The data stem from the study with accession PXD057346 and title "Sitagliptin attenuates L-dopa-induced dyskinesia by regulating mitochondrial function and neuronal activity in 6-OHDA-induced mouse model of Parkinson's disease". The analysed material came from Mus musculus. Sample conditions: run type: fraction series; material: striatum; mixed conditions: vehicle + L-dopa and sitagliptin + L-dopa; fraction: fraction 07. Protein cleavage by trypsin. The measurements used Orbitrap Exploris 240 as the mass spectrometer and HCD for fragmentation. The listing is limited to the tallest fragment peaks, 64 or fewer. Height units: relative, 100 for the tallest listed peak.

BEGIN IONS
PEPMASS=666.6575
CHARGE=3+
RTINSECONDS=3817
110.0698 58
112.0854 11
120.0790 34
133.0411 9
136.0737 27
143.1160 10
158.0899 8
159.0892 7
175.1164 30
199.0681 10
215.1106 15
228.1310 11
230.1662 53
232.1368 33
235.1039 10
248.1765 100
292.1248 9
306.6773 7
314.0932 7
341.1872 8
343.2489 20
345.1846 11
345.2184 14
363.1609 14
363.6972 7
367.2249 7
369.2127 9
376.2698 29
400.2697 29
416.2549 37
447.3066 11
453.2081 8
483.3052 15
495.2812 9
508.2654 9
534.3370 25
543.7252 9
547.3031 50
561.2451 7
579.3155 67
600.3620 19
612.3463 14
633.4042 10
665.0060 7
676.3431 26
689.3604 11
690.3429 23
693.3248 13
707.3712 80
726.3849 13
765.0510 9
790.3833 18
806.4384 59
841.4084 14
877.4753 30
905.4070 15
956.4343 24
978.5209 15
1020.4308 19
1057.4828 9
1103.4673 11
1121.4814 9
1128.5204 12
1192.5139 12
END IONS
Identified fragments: 112.0854: R-17 immonium; 136.0737: Y immonium; 158.0899: y1-17; 175.1164: y1; 215.1106: y2-17; 228.1310: VQ internal; 230.1662: whole tag; 232.1368: y2; 235.1039: YA internal; 292.1248: QY internal; 343.2489: b1; 345.2184: y3; 363.1609: QYA internal; 400.2697: b2; 416.2549: y4; 483.3052: b3-64; 547.3031: b3; 579.3155: y5; 612.3463: b4-64; 676.3431: b4; 690.3429: y6-17; 707.3712: y6; 726.3849: b5-64; 790.3833: b5; 806.4384: y7; 841.4084: b6-64; 877.4753: y8; 905.4070: b6; 956.4343: b7-64; 978.5209: y9; 1020.4308: b7; 1057.4828: b8-64; 1103.4673: b8-18; 1121.4814: b8; 1128.5204: b9-64; 1192.5139: b9
Candidate sequences:
1. [TMT6plex]-LGM[Oxidation]ENDDTAVQYAIGR	99%
Modifications: a TMT 6/10/11-plex tag on the N-terminus and oxidation on M3; Calculated monoisotopic mass: 1996.9727 Da; Cleavages seen: 15 of 15; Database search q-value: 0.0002; Organism: Mus musculus; Residues the ladder does not order: none